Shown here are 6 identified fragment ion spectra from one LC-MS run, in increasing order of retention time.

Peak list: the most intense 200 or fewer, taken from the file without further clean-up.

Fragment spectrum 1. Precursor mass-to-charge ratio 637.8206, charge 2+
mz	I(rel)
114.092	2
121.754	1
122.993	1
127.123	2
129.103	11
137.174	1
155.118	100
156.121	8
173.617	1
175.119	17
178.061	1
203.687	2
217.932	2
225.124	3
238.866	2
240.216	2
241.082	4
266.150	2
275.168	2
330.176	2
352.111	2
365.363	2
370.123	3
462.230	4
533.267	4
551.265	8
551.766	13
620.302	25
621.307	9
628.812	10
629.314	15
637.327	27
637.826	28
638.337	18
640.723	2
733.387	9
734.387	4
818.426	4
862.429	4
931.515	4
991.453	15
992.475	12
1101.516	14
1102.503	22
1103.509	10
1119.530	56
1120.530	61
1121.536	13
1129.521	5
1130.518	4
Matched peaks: y1 +R (175.119) | y4 +ATD (462.230) | y5 +A (533.267) | y6 +S (620.302) | y7 +L (733.387) | y8 +E (862.429) | y10 +QE (1119.530) | y10-18 (1101.516) | y10-17 (1102.503) | y10-18(2+) (551.265) | b2-18 (266.150) | precursor-18(2+) (628.812) | y6 13C (621.307) | y7 13C (734.387) | y10-17 13C (1103.509) | y10 13C (1120.530) | y10 13C2 (1121.536)
Interpretation: (+42.01)-LQEELSAATDR (very likely)
Calculated monoisotopic mass: 1273.6150 Da; Precursor mass error: +9.1 ppm; Neutral mass: 1273.627 Da; Residues whose order the peaks leave open: Q2-E3, A8-D10

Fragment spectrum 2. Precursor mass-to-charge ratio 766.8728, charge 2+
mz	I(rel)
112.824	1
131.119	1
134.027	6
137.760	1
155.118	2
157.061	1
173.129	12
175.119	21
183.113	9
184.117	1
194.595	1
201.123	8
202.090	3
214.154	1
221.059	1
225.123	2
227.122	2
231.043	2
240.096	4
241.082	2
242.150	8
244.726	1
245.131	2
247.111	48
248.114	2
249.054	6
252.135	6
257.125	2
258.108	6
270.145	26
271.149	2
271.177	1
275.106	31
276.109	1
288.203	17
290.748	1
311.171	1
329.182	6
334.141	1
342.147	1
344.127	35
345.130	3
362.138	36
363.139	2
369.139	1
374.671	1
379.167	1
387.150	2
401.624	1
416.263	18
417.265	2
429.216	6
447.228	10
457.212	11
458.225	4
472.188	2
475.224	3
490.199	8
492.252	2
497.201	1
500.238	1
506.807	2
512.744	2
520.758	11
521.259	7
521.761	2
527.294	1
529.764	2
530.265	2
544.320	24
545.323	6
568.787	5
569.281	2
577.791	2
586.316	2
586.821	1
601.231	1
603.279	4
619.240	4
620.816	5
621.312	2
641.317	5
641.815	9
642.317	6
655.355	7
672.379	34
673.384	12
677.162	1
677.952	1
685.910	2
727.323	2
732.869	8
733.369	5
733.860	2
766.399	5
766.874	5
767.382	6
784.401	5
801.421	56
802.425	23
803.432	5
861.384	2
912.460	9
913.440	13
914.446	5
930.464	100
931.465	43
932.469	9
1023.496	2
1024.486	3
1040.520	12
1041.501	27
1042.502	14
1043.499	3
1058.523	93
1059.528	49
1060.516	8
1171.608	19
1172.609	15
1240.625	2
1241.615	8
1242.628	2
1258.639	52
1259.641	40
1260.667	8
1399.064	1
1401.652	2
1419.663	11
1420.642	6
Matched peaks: y1 +R (175.119) | y2 +L (288.203) | y3 +Q (416.263) | y4 +Q (544.320) | y5 +Q (672.379) | y6 +E (801.421) | y7 +E (930.464) | y8 +Q (1058.523) | y8(2+) (529.764) | y9 +L (1171.608) | y10 +S (1258.639) | y2-17 (271.177) | y4-17 (527.294) | y5-17 (655.355) | y6-17 (784.401) | y7-18 (912.460) | y7-17 (913.440) | y8-18 (1040.520) | y8-17 (1041.501) | y8-18(2+) (520.758) | y9-17(2+) (577.791) | y10-18 (1240.625) | y10-17 (1241.615) | y10-18(2+) (620.816) | y11-17 (1401.652) | SL-28 internal (173.129) | SL-18 internal (183.113) | SL internal (201.123) | LQ-28 internal (214.154) | QE-18 internal (240.096) | LQ internal (242.150) | QQ internal (257.125) | QE internal (258.108) | SLQ-18 internal (311.171) | SLQ internal (329.182) | QEE-18 internal (369.139) | QEE internal (387.150) | SLQE internal (458.225) | LQEE internal (500.238) | SL-18 internal 13C (184.117) | y3 13C (417.265) | y8-18(2+) 13C (521.259) | y8-18(2+) 13C2 (521.761) | y8(2+) 13C (530.265) | y4 13C (545.323) | y10-18(2+) 13C (621.312) | y5 13C (673.384) | y6 13C (802.425) | y6 13C2 (803.432) | y7-17 13C (914.446) | y7 13C (931.465) | y7 13C2 (932.469) | y8-17 13C (1042.502) | y8-17 13C2 (1043.499) | y8 13C (1059.528) | y9 13C (1172.609) | y10-17 13C (1242.628) | y10 13C (1259.641)
Interpretation: IC(+57.02)SLQEEQQQLR as its M+1 isotope (very likely)
Calculated monoisotopic mass: 1530.7460 Da; Neutral mass: 1531.731 Da (M+1 peak); Residues whose order the peaks leave open: I1-C2

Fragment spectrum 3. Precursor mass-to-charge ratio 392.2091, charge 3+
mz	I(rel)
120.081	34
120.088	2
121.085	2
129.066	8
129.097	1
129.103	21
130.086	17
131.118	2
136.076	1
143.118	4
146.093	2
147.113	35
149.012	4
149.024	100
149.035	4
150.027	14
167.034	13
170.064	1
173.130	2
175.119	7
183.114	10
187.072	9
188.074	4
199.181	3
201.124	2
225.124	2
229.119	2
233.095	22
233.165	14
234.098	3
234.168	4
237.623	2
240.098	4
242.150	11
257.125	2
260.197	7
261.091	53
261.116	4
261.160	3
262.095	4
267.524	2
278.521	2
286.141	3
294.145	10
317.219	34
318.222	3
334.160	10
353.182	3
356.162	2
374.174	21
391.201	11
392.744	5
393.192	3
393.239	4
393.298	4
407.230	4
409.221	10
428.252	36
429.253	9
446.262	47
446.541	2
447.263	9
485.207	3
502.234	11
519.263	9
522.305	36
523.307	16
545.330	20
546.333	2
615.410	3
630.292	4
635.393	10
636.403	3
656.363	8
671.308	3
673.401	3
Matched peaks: y1 +K (147.113) | y2 +L (260.197) | y3 +G (317.219) | y4 +E (446.262) | y5 +V (545.330) | b2 +ME (261.091) | b3 +L (374.174) | b4 +Q (502.234) | b5 +Q (630.292) | y1-18 (129.103) | y1-17 (130.086) | y4-18 (428.252) | y6-17 (656.363) | b3-18 (356.162) | b4-17 (485.207) | a2 (233.095) | EG internal (187.072) | VE-28 internal (201.124) | VE internal (229.119) | LQ internal (242.150) | QQ internal (257.125) | VEG internal (286.141) | a2 13C (234.098) | b2 13C (262.095) | y3 13C (318.222) | y4-18 13C (429.253) | y4 13C (447.263) | y5 13C (546.333)
Interpretation: MELQQVEGLK (near certain)
Calculated monoisotopic mass: 1173.6064 Da; Precursor mass error: -0.8 ppm; Neutral mass: 1173.605 Da; Residues whose order the peaks leave open: M1-E2

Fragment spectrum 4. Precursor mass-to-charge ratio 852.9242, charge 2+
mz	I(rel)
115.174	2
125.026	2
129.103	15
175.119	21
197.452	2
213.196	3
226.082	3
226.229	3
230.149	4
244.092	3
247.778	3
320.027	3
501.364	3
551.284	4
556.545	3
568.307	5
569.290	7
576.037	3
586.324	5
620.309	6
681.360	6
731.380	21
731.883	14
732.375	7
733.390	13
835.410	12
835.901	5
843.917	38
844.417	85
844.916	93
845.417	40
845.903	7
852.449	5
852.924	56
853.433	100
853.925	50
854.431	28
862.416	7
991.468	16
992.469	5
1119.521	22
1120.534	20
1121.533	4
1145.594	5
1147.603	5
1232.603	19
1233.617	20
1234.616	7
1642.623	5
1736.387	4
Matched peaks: y1 +R (175.119) | y6 (620.309) | y7 +L (733.390) | y8 +E (862.416) | y9 +E (991.468) | y10 +Q (1119.521) | y11 +L (1232.603) | b5 (586.324) | b5-18 (568.307) | b5-17 (569.290) | precursor-18(2+) (843.917) | precursor-17(2+) (844.417) | precursor(2+) (852.924) | precursor-17(2+) 13C (844.916) | precursor-17(2+) 13C2 (845.417) | precursor(2+) 13C (853.433) | y9 13C (992.469) | y10 13C (1120.534) | y10 13C2 (1121.533)
Interpretation: (+42.01)-TNSKLQEELSAATDR (near certain)
Calculated monoisotopic mass: 1703.8326 Da; Precursor mass error: +0.7 ppm; Neutral mass: 1703.834 Da; Residues whose order the peaks leave open: T1-K4, S10-D14

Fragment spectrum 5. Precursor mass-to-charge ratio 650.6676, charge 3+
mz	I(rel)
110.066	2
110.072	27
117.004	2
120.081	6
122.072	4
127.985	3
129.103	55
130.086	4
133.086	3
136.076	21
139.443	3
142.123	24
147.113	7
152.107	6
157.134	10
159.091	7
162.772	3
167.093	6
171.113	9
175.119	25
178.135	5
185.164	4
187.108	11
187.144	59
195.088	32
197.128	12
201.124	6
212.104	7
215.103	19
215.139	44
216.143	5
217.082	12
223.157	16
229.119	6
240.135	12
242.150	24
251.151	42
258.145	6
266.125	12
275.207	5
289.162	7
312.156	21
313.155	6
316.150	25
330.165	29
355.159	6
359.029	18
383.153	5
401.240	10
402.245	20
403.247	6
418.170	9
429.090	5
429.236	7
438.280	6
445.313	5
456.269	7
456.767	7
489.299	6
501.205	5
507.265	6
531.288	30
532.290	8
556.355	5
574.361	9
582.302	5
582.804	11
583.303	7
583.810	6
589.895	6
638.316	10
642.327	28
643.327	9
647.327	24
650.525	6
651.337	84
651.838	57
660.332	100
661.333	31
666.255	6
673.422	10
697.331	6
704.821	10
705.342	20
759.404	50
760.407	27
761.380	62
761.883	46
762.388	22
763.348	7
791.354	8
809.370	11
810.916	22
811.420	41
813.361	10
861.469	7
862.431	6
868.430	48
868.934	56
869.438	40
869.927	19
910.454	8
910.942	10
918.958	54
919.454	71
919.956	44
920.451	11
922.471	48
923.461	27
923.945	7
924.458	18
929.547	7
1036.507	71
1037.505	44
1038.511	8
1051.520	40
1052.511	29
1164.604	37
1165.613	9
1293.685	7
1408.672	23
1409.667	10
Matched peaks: y1 +R (175.119) | y2 +N (289.162) | y3 +L (402.245) | y4 +E (531.288) | y5 +E (660.332) | y6 +V (759.404) | y7 +Y (922.471) | y8 +N (1036.507) | y9 +K (1164.604) | y9(2+) (582.804) | y10(2+) +Q(+0.98) (647.327) | y11 +D (1408.672) | y12(2+) +L (761.380) | y13(2+) +V (810.916) | y14(2+) +D (868.430) | y15(2+) +T (918.958) | b2 +IT (215.139) | b3 +D (330.165) | b4 +V (429.236) | y5-18 (642.327) | y10-18(2+) (638.316) | b2-18 (197.128) | b3-18 (312.156) | a2 (187.144) | a4 (401.240) | DV-28 internal (187.108) | LD-28 internal (201.124) | DV internal (215.103) | TD internal (217.082) | LD internal (229.119) | Q(+0.98)K internal (258.145) | TDV internal (316.150) | imm Y (136.076) | b2 13C (216.143) | y3 13C (403.247) | y4 13C (532.290) | y9(2+) 13C (583.303) | y5-18 13C (643.327) | y5 13C (661.333) | y6 13C (760.407) | y12(2+) 13C (761.883) | y12(2+) 13C2 (762.388) | y13(2+) 13C (811.420) | y14(2+) 13C (868.934) | y14(2+) 13C2 (869.438) | y15(2+) 13C (919.454) | y15(2+) 13C2 (919.956) | y15(2+) 13C3 (920.451) | y8 13C (1037.505) | y8 13C2 (1038.511) | y9 13C (1165.613) | y11 13C (1409.667)
Interpretation: ITDVLDQ(+0.98)KNYVEELNR (near certain)
Calculated monoisotopic mass: 1948.9742 Da; Precursor mass error: +3.5 ppm; Neutral mass: 1948.981 Da; Residues whose order the peaks leave open: none

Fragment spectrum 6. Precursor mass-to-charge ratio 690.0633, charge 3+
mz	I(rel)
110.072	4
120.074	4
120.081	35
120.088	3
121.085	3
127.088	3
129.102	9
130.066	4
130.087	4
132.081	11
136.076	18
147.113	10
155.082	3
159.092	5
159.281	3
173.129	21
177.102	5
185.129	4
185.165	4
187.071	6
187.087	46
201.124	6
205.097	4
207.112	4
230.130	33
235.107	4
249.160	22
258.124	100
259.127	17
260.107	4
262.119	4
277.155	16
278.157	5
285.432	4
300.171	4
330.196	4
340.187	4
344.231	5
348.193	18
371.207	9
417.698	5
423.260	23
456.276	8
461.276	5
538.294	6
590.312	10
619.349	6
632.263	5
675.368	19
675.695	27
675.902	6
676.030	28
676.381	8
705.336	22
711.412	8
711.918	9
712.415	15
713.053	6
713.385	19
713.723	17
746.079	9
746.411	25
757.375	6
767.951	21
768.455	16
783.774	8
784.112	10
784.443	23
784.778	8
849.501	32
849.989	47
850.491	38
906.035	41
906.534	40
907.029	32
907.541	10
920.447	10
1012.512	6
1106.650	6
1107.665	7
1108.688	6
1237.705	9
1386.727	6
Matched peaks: y1 +K (147.113) | y3 +YL (423.260) | y4 +D (538.294) | y9 (1106.650) | y10 +M (1237.705) | y10(2+) (619.349) | y11(2+) +L (675.902) | y12(2+) +A (711.412) | y13(2+) +L (767.951) | y14(2+) +Y (849.501) | y15(2+) +L (906.035) | b2 +AW (258.124) | b3 +L (371.207) | y1-18 (129.102) | y1-17 (130.087) | a2 (230.130) | YLA internal (348.193) | LYLA internal (461.276) | imm Y (136.076) | imm W (159.092) | b2 13C (259.127) | y12(2+) 13C (711.918) | y12(2+) 13C2 (712.415) | y13(2+) 13C (768.455) | y15(2+) 13C (906.534) | y15(2+) 13C2 (907.029)
Interpretation: AWLYLALMQKKLADYLK (near certain)
Calculated monoisotopic mass: 2067.1591 Da; Precursor mass error: +4.3 ppm; Neutral mass: 2067.168 Da; Residues whose order the peaks leave open: A1-W2, Q9-A13, Y15-L16

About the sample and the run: The material is from Homo sapiens. Proteins were digested with trypsin. Method used for fragmentation: HCD.